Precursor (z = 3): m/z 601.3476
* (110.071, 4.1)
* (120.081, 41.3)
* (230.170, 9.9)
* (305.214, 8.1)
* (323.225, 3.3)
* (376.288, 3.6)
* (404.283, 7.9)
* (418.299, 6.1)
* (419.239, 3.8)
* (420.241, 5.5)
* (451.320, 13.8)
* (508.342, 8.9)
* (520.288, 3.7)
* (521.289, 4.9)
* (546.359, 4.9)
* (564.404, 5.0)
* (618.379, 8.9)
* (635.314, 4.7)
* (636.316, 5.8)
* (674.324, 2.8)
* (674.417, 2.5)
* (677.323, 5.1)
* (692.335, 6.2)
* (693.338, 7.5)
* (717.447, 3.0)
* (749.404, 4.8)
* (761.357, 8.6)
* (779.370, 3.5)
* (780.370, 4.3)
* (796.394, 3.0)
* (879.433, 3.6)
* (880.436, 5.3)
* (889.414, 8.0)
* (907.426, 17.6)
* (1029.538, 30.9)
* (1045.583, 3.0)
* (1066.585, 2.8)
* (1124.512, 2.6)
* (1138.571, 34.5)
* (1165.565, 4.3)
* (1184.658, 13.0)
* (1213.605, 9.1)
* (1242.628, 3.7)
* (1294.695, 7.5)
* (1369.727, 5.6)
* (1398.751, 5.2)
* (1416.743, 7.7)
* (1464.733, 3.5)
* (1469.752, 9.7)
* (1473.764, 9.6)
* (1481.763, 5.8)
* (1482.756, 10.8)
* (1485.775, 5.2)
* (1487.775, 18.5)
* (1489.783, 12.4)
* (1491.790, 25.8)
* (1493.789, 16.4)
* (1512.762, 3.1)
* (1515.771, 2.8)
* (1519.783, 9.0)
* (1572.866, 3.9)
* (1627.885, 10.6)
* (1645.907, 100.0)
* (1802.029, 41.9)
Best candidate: unknown
Measured neutral mass: 1801.021 Da

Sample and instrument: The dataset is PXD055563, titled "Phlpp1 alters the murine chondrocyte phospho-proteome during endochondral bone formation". Derived from Mus musculus. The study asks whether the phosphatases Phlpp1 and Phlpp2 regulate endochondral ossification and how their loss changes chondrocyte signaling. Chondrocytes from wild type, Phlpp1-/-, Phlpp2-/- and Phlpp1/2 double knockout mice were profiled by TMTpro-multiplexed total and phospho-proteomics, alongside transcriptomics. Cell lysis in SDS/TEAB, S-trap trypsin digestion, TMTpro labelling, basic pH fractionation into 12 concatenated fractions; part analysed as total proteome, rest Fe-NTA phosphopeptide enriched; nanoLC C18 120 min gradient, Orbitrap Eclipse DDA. Conditions of this sample: material: chondrocytes; extract: total protein (unenriched); fraction: 07. Digest: trypsin.